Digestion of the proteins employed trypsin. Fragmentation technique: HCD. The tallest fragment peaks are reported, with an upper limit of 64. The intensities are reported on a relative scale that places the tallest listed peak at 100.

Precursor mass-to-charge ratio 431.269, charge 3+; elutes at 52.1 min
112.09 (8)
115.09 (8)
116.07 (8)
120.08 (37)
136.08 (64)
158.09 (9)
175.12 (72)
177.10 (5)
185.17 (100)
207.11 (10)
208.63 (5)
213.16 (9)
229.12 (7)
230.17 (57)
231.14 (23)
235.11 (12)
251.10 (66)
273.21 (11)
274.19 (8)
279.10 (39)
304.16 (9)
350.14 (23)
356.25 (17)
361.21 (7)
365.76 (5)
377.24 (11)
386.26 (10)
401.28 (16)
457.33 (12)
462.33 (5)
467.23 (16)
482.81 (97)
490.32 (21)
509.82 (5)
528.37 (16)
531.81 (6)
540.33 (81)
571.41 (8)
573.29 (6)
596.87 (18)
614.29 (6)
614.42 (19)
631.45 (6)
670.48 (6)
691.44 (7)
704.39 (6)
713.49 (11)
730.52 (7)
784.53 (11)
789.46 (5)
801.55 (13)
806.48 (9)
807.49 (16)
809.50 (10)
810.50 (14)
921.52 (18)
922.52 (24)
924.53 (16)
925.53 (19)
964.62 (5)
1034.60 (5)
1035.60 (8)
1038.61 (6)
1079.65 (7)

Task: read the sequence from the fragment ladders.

Neutral precursor mass: 1290.785 Da, from m/z 431.269 at charge 3+.

y-ion series, C-terminus onward, starting at 19.018 (water plus a proton):
y1 175.12: +156.10 = R
y2 274.19: +99.07 = V
y3 631.45: +357.26 = K(+229.16)
y4 730.52: +99.07 = V
y5 801.55: +71.03 = A
y6 964.62: +163.07 = Y
y7 1079.65: +115.03 = D
Gap from the last y ion to MH+: 212.14 = a gap, perhaps L/I + V

Combined: <gap 212.14>DYAVK[TMT6plex]VR. These steps give only the mass of each gap.

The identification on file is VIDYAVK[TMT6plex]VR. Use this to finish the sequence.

212.14: VI, 212.152 by calculation
The peptide's calculated mass is 1290.786 Da.

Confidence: confident, 99%
Fragment annotation: 185.17 is a2+, 482.81 is y6++, 540.33 is y7++, 175.12 is y1+, 251.10 is internal DY-CO, 136.08 is imm. Y, 230.17 is tag ion, 279.10 is internal DY, 350.14 is internal DYA, 614.42 is y3-NH3+, 596.87 is y8++, 401.28 is y5++, 528.37 is internal AVK[TMT6plex], 801.55 is y5+, 457.33 is internal VK[TMT6plex], 235.11 is internal YA, 784.53 is y5-NH3+, 713.49 is y4-NH3+, 207.11 is internal YA-CO, 158.09 is y1-NH3+, 213.16 is b2+, 112.09 is imm. R-NH3, 274.19 is y2+, 730.52 is y4+, 691.44 is internal YAVK[TMT6plex], 229.12 is internal ID, 1079.65 is y7+, 631.45 is y3+, 531.81 is y7-NH3++, 365.76 is y4++, 964.62 is y6+